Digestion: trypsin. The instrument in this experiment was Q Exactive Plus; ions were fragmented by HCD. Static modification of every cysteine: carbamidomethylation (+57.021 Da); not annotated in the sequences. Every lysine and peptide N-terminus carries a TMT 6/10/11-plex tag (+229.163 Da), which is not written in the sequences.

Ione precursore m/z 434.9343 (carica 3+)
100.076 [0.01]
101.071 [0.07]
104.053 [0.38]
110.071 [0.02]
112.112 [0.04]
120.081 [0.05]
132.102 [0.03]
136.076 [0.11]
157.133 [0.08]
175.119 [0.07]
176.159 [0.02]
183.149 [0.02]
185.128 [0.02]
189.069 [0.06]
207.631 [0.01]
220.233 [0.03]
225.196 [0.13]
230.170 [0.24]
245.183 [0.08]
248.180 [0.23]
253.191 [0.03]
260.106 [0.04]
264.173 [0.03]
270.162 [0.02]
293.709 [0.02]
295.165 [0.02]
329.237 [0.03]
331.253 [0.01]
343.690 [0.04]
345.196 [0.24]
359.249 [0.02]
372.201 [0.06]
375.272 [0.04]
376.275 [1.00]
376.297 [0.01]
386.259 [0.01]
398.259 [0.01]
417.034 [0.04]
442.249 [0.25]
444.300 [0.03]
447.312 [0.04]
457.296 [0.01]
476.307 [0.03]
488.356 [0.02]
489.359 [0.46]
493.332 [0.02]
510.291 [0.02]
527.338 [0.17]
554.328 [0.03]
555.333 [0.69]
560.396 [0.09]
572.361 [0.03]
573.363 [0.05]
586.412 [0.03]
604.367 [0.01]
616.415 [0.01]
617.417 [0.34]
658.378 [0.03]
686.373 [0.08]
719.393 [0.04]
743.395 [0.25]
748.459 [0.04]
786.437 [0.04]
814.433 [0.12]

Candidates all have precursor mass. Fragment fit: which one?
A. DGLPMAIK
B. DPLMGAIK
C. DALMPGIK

B
Count the b and y ions that match: 7 for A, 12 for B and 5 for C.

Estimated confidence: 99%
Interpreted peaks: 104.053 imm M | 157.133 internal-AI-CO | 185.128 internal-AI | 189.069 internal-MG | 230.170 tag ion | 245.183 y2^2 | 260.106 internal-MGA | 345.196 b1 | 359.249 y1-NH3 | 376.275 y1 | 442.249 b2 | 489.359 y2 | 527.338 a3 | 555.333 b3 | 560.396 y3 | 617.417 y4 | 658.378 a4 | 686.373 b4 | 743.395 b5 | 748.459 y5 | 786.437 a6 | 814.433 b6